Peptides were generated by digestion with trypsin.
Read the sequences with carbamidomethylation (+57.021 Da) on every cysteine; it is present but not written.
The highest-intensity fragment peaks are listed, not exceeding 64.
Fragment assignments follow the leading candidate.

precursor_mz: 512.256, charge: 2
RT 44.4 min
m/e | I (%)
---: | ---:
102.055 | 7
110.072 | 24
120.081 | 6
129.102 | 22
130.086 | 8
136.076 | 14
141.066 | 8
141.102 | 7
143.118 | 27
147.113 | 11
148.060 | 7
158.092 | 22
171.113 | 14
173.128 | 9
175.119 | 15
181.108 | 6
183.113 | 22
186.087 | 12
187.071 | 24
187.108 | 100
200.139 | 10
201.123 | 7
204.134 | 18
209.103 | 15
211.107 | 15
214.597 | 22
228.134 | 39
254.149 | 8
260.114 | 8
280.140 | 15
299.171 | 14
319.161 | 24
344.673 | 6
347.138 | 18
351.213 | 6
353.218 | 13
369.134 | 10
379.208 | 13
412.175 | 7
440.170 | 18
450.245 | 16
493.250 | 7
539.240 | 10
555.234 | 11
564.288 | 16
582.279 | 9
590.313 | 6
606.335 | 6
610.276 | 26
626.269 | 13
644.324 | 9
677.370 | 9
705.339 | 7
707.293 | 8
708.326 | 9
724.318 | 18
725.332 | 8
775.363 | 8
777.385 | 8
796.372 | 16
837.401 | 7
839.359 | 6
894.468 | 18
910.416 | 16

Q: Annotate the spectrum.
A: y2 +PA at 187.11 | y3 +C at 347.14 | y5 +HA at 555.23 | y6 +A at 626.27 | y7 +V at 725.33 | y8 +A at 796.37 | y9 +N at 910.42 | b2 +IN at 228.13 | b3 +A at 299.17 | b6 +VAH at 606.34 | b7 +A at 677.37 | b8 +C at 837.40 | b2-NH3 at 211.11 | a2 at 200.14 | internal AHA at 280.14 | internal HAC at 369.13 | internal AVAH at 379.21 | internal AHAC at 440.17 | Imm-H at 110.07

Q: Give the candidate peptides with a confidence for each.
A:
1) INAVAHACPA	99%

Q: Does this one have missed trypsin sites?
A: No site was missed.

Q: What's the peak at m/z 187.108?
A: The signal at m/z 187.108 corresponds to y2, namely the last 2 residues (PA), charge 1+.